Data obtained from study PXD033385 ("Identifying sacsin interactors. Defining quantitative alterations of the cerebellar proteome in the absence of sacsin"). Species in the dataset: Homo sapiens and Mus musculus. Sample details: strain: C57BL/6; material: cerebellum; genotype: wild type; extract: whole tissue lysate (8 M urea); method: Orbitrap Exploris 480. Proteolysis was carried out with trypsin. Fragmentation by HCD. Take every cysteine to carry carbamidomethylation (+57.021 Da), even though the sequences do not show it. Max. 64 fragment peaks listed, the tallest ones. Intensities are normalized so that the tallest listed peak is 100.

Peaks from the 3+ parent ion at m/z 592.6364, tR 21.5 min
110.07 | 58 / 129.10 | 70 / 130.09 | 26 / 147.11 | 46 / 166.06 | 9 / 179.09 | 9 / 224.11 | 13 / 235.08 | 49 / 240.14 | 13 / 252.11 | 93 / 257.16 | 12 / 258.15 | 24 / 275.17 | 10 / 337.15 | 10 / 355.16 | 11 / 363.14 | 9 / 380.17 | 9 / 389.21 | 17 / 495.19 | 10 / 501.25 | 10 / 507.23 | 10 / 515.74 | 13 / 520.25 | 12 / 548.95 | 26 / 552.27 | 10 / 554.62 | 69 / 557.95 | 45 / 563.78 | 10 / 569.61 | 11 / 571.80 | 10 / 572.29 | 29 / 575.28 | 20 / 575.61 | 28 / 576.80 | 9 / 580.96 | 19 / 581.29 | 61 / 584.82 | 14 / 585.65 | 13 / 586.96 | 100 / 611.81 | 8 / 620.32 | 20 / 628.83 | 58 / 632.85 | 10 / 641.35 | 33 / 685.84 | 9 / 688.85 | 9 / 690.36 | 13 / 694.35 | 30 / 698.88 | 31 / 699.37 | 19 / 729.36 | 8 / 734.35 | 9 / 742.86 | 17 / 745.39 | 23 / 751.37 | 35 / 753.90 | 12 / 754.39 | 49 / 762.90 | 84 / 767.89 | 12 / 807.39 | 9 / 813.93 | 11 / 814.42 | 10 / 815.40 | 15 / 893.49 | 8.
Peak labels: y1 +K at 147.11; y2 +Q at 275.17; y3 +N at 389.21; y4 +M at 520.25; y9^2+ at 584.82; y10^2+ +L at 641.35; y11^2+ +D at 698.88; y12^2+ +Q at 762.90; y13^3+ +H at 554.62; b2 +NH at 252.11; b3 +Q at 380.17; b4 +D at 495.19; b8^2+ at 515.74; b9^2+ +L at 572.29; b10^2+ +L at 628.83; b11^2+ +M at 694.35; b12^2+ +N at 751.37; b13^2+ +Q at 815.40; y1-18 at 129.10; y1-17 at 130.09; y2-18 at 257.16; y2-17 at 258.15; y10-17^2+ at 632.85; y11-17^2+ at 690.36; y12-18^2+ at 753.90; y12-17^2+ at 754.39; b2-17 at 235.08; b3-17 at 363.14; b8-17^2+ at 507.23; b9-17^2+ at 563.78; b10-17^2+ at 620.32; b11-17^2+ at 685.84; b12-17^2+ at 742.86; a2 at 224.11; prec-17^3+ at 586.96; imm. H at 110.07
Best candidate: NHQDLHRELLMNQK [99%]
Modifications: none
Explained intensity: 72%
Stretches of unproven order: H6-E8